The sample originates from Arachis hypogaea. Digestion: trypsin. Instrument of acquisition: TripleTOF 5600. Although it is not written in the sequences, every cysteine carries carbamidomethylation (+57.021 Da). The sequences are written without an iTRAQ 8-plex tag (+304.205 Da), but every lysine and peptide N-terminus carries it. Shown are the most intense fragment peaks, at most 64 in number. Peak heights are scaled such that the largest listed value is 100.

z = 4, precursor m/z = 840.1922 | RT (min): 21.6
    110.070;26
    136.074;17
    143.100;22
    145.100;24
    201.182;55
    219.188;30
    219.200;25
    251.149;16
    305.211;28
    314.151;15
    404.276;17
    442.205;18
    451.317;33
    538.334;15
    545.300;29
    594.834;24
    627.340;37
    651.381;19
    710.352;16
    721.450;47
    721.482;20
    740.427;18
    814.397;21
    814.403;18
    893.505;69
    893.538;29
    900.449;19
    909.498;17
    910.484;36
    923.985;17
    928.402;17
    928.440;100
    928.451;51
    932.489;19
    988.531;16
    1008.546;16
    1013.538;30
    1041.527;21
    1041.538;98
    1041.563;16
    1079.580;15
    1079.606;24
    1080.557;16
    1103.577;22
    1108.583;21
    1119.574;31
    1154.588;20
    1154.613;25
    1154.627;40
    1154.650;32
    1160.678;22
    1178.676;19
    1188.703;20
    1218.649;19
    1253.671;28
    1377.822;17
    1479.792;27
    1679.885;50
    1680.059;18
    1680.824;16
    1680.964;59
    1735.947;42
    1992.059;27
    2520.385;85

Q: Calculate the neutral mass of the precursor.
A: M = (m/z − 1.00728) × 4 = 3356.740 Da.

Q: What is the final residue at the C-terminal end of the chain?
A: The residue is lysine (K).

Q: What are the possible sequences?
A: HADADNILVIQQGQATVTVAN(+0.98)GN(+0.98)NRK
ID confidence: 0.95
Other contenders: none in contention

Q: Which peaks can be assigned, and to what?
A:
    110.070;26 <immonium H>
    136.074;17 <?>
    143.100;22 <?>
    145.100;24 <?>
    201.182;55 <?>
    219.188;30 <?>
    219.200;25 <?>
    251.149;16 <?>
    305.211;28 <intact tag>
    314.151;15 <?>
    404.276;17 <?>
    442.205;18 <int(QQGQ)>
    451.317;33 <y1>
    538.334;15 <?>
    545.300;29 <?>
    594.834;24 <?>
    627.340;37 <b9++>
    651.381;19 <?>
    710.352;16 <?>
    721.450;47 <y3>
    721.482;20 <?>
    740.427;18 <?>
    814.397;21 <b5>
    814.403;18 <?>
    893.505;69 <y5>
    893.538;29 <?>
    900.449;19 <a6>
    909.498;17 <?>
    910.484;36 <?>
    923.985;17 <y15-NH3++>
    928.402;17 <?>
    928.440;100 <b6>
    928.451;51 <?>
    932.489;19 <y15++>
    988.531;16 <?>
    1008.546;16 <y6>
    1013.538;30 <?>
    1041.527;21 <b7>
    1041.538;98 <?>
    1041.563;16 <?>
    1079.580;15 <y7>
    1079.606;24 <?>
    1080.557;16 <?>
    1103.577;22 <?>
    1108.583;21 <?>
    1119.574;31 <?>
    1154.588;20 <?>
    1154.613;25 <b8>
    1154.627;40 <?>
    1154.650;32 <?>
    1160.678;22 <?>
    1178.676;19 <?>
    1188.703;20 <?>
    1218.649;19 <?>
    1253.671;28 <b9>
    1377.822;17 <?>
    1479.792;27 <y11>
    1679.885;50 <b13>
    1680.059;18 <?>
    1680.824;16 <?>
    1680.964;59 <?>
    1735.947;42 <y14>
    1992.059;27 <y16>
    2520.385;85 <?>

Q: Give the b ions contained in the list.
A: b5, b6, b7, b8, b9 and b13.

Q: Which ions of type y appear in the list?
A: y1, y3, y5, y6, y7, y11, y14, y15 and y16.